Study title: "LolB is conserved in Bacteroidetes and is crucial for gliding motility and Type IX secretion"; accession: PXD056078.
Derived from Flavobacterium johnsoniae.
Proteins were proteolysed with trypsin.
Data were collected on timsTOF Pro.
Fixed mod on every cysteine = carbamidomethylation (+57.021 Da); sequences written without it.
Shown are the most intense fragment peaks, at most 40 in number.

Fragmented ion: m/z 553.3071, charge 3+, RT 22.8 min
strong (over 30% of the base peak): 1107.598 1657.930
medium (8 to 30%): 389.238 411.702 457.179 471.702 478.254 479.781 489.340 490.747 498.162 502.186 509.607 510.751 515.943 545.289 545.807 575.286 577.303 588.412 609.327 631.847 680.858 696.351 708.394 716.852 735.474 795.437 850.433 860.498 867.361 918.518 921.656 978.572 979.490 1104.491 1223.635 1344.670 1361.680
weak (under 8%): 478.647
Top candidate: LLAHNKDAVSGYLEK (strong)
Molecular formula: C74H120N20O23
Theoretical neutral mass: 1656.8835 Da
Precursor error: +9.6 ppm
Precursor neutral mass: 1656.899 Da
Order not shown by the fragments: L1-A3, N5-A8, G11-Y12, L13-K15
Ion assignments:
y3 +LEK 389.24
y5 +GY 609.33
y6 +S 696.35
y7 +V 795.44
y11 1223.64
y12^2+ +H 680.86
b11-17^2+ 545.29